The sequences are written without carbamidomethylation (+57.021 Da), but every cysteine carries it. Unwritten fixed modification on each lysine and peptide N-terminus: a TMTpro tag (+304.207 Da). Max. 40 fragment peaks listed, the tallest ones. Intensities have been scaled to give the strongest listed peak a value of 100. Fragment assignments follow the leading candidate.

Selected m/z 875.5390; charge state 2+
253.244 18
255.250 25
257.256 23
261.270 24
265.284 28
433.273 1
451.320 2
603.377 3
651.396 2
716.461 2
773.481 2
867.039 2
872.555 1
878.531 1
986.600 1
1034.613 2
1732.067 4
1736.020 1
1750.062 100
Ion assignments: {"451.320": "y1 +K", "651.396": "y3 +AE", "878.531": "y5 +NI", "1034.613": "y7 +GV", "433.273": "b1 +Q", "603.377": "b3 +GL", "716.461": "b4 +L", "773.481": "b5 +G", "872.555": "b6 +V", "986.600": "b7 +N", "867.039": "precursor-NH3²⁺", "1750.062": "precursor"}
Suggested sequence: QGLLGVNIAEK
Confidence: 90%
Modifications: only the fixed ones | Molecular formula: C66[13C]14H138N16[15N]4O22 | Monoisotopic mass: 1749.0646 Da | Mass error: -0.6 ppm | Explained intensity: 49% | Cleavages seen: 8 of 10 | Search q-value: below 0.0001 | Order not fixed by the main ion series: G2-L3, A9-E10

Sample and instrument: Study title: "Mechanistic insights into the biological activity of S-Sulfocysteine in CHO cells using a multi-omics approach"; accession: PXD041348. The specimen is from Cricetulus griseus. Recorded for this sample: run type: fraction series; strain: CHO-K1 GS; material: cells; extract: tryptic peptides, high pH reversed-phase fraction; fraction: fraction 3. Digested with trypsin. Note that the instrument was timsTOF Pro.